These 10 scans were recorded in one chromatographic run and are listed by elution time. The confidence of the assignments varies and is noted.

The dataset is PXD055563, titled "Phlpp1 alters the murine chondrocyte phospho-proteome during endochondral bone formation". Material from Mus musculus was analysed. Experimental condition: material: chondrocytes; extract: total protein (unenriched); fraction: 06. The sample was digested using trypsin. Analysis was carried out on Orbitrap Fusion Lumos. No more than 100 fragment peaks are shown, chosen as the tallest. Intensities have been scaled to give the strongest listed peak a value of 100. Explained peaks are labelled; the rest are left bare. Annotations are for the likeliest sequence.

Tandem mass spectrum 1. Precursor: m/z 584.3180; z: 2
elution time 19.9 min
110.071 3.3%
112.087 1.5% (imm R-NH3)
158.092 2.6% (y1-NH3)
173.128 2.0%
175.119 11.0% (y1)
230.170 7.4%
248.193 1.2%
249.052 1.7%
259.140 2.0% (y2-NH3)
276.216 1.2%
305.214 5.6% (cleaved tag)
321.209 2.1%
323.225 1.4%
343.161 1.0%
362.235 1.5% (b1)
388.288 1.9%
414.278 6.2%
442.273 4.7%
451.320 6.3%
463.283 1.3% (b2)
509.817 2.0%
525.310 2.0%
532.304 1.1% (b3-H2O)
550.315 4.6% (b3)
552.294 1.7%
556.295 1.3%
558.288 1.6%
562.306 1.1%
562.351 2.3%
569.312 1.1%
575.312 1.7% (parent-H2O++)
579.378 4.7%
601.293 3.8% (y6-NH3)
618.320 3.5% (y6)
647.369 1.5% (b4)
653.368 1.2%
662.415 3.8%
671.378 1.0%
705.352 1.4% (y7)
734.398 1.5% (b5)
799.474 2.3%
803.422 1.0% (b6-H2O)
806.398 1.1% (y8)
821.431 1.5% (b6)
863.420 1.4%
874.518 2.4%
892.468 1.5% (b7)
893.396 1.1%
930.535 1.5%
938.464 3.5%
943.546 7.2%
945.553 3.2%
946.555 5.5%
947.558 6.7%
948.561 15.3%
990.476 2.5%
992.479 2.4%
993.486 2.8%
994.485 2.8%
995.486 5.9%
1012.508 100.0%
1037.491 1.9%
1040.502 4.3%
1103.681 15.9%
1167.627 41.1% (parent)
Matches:
1. [+304.2071]-GTSPSSATR (prob. 0.90)
PTMs: a TMTpro tag on the N-terminus; Bonds covered: 8 of 8; Protein: Nuclear pore complex protein Nup93 (Nup93, Q8BJ71); Organism: Mus musculus

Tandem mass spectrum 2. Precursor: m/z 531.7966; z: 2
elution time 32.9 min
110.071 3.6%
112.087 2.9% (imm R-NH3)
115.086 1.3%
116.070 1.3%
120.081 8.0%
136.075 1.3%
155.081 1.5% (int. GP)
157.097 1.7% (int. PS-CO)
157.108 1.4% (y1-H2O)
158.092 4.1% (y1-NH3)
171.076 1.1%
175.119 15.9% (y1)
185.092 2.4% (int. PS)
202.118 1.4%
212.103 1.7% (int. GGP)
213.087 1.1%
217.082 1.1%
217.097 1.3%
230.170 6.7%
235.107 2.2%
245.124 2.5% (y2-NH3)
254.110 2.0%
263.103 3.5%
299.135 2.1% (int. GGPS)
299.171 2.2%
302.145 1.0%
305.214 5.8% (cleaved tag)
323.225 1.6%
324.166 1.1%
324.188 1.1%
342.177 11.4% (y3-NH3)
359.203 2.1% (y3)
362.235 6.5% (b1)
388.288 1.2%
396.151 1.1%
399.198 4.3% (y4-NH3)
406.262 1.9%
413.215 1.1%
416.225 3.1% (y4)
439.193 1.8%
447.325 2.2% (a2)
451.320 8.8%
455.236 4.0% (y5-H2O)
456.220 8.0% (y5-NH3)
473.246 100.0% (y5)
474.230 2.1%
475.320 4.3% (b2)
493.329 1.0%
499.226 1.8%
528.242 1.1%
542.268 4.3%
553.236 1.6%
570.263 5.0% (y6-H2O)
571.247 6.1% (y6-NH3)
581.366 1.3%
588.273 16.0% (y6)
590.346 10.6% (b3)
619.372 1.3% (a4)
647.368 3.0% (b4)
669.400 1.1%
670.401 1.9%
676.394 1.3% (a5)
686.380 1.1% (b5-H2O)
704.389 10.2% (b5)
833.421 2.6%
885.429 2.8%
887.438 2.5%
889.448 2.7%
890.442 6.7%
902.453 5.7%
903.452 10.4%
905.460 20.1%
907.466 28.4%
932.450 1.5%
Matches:
1. [+304.2071]-GIN[+0.9840]GGPSR (prob. 0.99)
PTMs: a TMTpro tag on the N-terminus and deamidation on N3; Bonds covered: 6 of 7; Protein: Ataxin-2-like protein (Atxn2l, Q7TQH0); Organism: Mus musculus

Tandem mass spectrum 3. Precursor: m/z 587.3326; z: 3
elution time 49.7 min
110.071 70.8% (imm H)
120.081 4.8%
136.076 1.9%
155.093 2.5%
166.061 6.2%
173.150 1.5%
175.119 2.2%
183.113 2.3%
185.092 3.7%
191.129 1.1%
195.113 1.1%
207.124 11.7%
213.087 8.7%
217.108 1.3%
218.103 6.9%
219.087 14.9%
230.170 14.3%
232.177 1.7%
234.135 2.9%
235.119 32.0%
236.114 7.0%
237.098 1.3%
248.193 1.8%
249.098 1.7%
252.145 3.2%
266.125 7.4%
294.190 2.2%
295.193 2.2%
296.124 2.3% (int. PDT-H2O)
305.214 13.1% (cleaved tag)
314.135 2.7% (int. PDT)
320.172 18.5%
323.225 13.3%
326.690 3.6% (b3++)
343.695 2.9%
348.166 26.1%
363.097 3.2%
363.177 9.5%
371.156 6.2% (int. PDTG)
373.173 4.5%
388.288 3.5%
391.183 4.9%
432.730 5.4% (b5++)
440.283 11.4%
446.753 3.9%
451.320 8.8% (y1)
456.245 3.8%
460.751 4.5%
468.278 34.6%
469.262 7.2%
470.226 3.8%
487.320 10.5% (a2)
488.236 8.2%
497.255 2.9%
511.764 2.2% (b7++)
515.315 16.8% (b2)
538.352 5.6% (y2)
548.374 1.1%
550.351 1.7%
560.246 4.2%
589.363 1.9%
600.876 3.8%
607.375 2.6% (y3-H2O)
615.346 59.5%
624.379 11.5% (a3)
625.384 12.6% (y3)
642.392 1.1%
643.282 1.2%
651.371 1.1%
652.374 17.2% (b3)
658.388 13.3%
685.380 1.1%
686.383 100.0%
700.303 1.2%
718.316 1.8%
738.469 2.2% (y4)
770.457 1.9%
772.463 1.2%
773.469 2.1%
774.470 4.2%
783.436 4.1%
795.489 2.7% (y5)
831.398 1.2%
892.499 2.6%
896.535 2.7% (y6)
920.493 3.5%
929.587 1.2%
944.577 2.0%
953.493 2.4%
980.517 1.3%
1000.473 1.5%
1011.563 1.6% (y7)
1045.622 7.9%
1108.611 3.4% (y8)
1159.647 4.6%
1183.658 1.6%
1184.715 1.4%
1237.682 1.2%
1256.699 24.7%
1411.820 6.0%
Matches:
1. [+304.2071]-Q[-17.0265]VHPDTGISSK[+304.2071] (prob. 0.75)

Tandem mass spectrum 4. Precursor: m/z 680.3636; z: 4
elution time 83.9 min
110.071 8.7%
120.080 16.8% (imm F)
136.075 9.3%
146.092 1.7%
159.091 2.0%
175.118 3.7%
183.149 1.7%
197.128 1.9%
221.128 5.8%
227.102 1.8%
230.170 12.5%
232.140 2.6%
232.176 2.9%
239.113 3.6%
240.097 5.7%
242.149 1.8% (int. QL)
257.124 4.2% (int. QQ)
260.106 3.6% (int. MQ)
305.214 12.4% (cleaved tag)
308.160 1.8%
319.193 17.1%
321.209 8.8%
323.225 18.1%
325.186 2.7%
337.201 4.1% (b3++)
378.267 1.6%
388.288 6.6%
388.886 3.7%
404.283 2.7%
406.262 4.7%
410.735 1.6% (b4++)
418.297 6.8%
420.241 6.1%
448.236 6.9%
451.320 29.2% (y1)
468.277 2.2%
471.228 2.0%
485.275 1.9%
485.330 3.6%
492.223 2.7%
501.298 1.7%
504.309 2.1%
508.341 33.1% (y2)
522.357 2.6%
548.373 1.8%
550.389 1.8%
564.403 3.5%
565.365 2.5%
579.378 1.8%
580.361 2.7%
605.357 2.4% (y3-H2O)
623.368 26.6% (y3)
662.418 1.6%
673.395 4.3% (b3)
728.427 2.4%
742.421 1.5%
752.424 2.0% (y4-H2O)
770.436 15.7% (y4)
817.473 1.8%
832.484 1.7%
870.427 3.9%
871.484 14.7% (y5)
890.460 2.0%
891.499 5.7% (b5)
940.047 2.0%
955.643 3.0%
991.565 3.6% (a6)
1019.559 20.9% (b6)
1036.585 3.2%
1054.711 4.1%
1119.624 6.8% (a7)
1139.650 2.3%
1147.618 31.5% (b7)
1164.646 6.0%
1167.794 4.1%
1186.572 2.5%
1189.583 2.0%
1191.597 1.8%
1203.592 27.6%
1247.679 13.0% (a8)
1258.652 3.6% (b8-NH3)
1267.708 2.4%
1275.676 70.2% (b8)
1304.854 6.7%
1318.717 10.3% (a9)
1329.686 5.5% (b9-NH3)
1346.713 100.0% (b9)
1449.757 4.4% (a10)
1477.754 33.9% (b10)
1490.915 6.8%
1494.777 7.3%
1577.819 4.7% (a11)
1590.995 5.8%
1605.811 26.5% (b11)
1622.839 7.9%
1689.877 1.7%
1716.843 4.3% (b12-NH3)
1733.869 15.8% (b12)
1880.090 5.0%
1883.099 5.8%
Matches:
1. [+304.2071]-RPDFAQQQAMQQLTFDGK[+304.2071] as its M+1 isotope (prob. 0.99)
PTMs: a TMTpro tag on the N-terminus and a TMTpro tag on K18; Bonds covered: 15 of 17; Protein: pre-mRNA 3' end processing protein WDR33 (Wdr33, Q8K4P0); Organism: Mus musculus

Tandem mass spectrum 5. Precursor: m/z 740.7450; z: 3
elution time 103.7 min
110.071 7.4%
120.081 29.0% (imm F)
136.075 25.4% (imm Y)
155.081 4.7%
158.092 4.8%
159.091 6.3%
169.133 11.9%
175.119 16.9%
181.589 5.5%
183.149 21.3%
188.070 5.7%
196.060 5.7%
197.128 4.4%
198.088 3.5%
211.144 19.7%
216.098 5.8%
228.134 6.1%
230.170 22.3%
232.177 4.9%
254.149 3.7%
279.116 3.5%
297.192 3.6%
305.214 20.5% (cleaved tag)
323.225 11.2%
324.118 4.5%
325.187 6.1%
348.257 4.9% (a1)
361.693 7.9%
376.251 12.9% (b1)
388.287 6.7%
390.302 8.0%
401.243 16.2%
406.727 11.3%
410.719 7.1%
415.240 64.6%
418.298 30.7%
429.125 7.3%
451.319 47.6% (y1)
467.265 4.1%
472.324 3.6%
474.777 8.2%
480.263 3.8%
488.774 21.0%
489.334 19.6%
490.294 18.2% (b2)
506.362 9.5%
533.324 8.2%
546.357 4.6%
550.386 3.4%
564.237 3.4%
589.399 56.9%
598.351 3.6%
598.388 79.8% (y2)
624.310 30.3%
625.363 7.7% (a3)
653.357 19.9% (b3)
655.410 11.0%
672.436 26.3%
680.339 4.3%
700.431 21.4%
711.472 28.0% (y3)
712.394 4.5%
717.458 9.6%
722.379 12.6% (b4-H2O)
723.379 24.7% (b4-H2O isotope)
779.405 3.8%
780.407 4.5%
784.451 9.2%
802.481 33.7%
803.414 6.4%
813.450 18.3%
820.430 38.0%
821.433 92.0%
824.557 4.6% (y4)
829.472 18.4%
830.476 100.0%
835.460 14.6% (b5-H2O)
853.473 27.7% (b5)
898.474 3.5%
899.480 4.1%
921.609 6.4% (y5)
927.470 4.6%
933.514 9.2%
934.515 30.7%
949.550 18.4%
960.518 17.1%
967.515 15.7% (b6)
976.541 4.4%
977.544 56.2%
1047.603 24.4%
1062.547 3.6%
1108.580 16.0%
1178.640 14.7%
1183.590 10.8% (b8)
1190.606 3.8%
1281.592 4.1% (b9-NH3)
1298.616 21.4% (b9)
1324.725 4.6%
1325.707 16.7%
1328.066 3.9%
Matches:
1. [+304.2071]-ANYSLNTDDPLIFK[+304.2071] as its M+1 isotope (prob. 0.99)
PTMs: a TMTpro tag on the N-terminus and a TMTpro tag on K14; Bonds covered: 11 of 13; Protein: Adenosine deaminase (Ada, P03958); Organism: Mus musculus

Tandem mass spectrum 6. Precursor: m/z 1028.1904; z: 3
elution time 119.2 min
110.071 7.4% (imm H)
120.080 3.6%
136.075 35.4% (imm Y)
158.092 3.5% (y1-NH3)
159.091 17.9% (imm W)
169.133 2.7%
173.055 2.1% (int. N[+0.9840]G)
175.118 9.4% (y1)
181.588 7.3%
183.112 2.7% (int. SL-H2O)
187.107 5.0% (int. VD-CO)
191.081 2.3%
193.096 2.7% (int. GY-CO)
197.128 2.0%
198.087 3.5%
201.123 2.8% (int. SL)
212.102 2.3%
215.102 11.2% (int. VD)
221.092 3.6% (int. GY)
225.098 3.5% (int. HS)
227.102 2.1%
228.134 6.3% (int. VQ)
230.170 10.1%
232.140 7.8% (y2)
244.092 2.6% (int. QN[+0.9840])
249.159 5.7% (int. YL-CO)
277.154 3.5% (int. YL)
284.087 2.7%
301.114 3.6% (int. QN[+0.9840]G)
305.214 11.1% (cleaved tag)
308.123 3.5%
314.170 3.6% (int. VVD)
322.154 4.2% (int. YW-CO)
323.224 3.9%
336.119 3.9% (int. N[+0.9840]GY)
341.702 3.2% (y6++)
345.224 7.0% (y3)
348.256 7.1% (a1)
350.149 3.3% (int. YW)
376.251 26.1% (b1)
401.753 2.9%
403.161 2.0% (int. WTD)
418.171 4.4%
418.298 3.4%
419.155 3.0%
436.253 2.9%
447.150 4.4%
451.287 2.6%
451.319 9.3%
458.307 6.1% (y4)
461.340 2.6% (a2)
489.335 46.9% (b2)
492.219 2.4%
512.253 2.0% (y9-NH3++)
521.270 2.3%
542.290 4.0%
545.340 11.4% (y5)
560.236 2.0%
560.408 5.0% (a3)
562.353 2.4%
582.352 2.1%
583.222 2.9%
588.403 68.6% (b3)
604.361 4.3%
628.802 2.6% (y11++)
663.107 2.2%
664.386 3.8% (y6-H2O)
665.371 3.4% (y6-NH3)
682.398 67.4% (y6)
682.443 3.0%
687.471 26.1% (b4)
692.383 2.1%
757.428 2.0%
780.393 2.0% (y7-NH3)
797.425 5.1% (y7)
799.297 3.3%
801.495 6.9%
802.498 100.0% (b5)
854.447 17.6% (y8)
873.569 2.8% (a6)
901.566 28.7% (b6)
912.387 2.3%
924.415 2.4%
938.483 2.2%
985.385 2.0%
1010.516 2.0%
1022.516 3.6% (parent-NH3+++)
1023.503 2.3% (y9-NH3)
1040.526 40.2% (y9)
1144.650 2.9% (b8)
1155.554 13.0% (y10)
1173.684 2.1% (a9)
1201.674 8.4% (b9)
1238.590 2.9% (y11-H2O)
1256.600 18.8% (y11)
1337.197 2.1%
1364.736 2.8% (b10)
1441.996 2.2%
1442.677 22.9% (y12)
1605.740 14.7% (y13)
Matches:
1. [+304.2071]-ALVVDVQN[+0.9840]GYLYWTDWGDHSLIGR (prob. 0.85)
PTMs: a TMTpro tag on the N-terminus and deamidation on N8; Bonds covered: 22 of 23; Protein: Prolow-density lipoprotein receptor-related protein 1 (Lrp1, Q91ZX7); Organism: Mus musculus

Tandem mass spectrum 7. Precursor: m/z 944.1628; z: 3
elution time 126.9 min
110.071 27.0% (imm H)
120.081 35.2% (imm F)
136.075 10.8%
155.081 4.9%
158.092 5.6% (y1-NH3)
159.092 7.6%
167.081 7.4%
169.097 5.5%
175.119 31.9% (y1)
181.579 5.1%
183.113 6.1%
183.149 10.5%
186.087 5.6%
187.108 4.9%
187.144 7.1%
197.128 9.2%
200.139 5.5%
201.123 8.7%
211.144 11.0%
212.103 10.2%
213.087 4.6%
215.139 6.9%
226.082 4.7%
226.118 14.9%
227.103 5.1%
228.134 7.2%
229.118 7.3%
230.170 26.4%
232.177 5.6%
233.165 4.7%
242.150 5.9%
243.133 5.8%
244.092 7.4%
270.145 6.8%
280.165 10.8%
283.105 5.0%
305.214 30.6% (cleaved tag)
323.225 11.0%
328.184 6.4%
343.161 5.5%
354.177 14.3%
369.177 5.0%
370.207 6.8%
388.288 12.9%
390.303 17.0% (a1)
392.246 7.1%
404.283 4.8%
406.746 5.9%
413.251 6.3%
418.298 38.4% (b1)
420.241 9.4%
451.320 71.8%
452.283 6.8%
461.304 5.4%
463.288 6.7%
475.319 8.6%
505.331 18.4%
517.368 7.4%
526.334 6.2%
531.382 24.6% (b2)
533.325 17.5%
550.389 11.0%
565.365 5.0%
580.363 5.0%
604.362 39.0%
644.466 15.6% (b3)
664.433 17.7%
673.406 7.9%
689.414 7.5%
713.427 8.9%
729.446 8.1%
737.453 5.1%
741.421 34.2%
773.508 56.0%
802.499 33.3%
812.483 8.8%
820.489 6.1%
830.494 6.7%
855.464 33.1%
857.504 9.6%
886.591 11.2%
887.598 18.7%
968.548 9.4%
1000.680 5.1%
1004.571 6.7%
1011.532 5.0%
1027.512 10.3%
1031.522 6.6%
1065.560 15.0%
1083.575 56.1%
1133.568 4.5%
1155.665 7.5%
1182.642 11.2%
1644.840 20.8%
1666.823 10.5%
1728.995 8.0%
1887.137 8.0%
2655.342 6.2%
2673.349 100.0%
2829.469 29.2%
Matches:
1. [+304.2071]-LLIVMEMMEGGELFHRISQHR (prob. 0.20)
2. [+304.2071]-FLTALAQDGVINEEALSVTELDR plus a sodium ion in place of a proton (+21.982 Da), site not determined (prob. 0.15)

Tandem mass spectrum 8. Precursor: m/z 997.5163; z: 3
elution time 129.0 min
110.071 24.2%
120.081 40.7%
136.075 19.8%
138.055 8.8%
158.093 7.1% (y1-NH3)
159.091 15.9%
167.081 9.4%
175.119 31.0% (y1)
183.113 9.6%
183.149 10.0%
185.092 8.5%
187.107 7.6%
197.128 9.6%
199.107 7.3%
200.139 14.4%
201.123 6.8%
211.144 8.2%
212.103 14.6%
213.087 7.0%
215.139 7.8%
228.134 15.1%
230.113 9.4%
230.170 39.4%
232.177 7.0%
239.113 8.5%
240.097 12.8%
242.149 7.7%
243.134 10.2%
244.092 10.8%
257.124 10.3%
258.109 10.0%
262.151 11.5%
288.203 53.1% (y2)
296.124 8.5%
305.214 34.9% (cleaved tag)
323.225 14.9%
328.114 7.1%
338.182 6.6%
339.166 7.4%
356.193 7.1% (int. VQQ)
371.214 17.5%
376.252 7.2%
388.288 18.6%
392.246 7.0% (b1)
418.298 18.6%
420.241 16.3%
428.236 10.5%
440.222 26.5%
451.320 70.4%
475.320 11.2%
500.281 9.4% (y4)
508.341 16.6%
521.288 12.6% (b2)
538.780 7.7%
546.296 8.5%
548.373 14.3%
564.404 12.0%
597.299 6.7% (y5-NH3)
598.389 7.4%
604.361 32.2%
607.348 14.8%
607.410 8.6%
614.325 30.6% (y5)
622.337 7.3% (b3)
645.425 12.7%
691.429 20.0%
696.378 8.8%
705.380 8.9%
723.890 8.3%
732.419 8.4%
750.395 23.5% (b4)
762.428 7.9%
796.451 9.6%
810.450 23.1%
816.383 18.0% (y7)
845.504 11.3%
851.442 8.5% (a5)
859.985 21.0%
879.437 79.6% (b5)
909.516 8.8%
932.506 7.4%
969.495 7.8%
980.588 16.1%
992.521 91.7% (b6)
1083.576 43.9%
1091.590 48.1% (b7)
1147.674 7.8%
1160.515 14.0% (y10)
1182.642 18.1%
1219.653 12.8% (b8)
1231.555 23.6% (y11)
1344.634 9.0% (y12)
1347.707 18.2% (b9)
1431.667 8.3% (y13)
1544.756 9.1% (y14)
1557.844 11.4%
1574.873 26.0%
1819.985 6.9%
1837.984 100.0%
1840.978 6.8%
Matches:
1. [+304.2071]-SETQELVQQVLSLATQDSDNPDLR (prob. 0.99)
PTMs: a TMTpro tag on the N-terminus; Bonds covered: 19 of 23; Protein: AP-2 complex subunit beta (Ap2b1, Q9DBG3); Organism: Mus musculus

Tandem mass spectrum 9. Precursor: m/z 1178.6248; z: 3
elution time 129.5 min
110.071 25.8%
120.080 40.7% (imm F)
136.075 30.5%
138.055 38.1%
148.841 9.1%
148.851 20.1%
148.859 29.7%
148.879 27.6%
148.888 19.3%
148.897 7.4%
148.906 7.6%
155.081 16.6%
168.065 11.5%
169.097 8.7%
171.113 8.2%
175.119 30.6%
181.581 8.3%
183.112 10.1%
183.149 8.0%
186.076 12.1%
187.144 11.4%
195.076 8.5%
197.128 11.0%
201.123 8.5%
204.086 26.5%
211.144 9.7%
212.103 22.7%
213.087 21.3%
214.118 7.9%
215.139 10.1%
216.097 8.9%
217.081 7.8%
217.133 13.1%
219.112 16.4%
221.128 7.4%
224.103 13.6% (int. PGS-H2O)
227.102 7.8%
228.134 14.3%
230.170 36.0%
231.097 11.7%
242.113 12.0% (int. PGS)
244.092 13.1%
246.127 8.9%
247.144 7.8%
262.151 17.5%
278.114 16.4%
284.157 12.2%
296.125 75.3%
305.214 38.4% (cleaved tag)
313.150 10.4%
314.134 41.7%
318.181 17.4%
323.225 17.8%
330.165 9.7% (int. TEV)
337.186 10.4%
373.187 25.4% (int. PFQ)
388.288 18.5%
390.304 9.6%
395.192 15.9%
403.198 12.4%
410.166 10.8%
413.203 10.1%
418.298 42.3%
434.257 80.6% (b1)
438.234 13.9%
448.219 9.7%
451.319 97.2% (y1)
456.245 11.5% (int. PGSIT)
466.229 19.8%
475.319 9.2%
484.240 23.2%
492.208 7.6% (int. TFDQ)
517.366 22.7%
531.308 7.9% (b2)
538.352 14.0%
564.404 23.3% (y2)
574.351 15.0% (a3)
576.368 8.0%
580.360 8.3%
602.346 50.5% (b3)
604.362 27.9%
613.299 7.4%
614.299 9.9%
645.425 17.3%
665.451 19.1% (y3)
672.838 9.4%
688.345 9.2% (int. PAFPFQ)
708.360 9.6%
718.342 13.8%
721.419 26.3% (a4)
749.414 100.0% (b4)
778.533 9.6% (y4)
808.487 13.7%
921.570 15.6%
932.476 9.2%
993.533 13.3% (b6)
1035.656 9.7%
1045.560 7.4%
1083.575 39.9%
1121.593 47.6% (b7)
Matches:
1. [+304.2071]-EPAFPFQPGSITEVC[+57.0215]ITFDQADLTIK[+304.2071] as its M+1 isotope (prob. 0.90)
PTMs: a TMTpro tag on the N-terminus, carbamidomethylation on C15 and a TMTpro tag on K26; Bonds covered: 10 of 25; Protein: Galectin-1 (Lgals1, P16045); Organism: Mus musculus

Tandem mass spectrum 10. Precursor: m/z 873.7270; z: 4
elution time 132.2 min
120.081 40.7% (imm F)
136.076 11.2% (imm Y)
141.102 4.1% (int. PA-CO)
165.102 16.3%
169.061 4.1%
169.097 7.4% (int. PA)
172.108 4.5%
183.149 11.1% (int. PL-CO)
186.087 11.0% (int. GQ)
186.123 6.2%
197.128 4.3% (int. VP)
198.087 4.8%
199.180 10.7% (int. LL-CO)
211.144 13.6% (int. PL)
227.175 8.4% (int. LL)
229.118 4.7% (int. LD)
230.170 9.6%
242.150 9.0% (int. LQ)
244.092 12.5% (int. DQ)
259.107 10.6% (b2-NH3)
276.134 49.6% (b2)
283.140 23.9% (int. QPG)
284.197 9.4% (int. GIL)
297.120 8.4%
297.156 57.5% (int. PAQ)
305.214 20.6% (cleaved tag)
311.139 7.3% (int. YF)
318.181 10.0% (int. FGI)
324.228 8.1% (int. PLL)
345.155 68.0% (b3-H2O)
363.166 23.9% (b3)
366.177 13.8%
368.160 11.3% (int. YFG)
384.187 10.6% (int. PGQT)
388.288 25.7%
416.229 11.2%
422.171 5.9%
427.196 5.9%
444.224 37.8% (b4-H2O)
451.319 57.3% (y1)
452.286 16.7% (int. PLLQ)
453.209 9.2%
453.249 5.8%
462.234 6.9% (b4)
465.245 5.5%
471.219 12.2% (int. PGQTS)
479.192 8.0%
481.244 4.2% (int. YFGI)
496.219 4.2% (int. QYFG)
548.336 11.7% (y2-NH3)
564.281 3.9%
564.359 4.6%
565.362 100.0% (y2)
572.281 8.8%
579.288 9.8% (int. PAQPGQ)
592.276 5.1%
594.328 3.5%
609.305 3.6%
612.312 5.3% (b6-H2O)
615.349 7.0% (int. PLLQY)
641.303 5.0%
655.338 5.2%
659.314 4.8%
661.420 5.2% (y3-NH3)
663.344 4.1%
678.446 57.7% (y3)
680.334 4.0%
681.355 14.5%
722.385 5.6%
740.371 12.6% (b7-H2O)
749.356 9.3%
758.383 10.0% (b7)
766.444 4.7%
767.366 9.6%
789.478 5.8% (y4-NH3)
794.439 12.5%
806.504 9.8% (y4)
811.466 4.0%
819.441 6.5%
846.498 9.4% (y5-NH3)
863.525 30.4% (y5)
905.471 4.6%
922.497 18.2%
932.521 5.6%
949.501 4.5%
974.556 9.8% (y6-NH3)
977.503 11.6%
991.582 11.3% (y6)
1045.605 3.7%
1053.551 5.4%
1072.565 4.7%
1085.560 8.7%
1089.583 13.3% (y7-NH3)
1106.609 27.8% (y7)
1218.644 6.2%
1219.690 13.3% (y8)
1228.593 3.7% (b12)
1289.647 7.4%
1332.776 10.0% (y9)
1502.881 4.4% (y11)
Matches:
1. FQSVPAQPGQTSPLLQYFGILLDQGQLNK[+304.2071] (prob. 0.99)
PTMs: a TMTpro tag on K29; Bonds covered: 15 of 28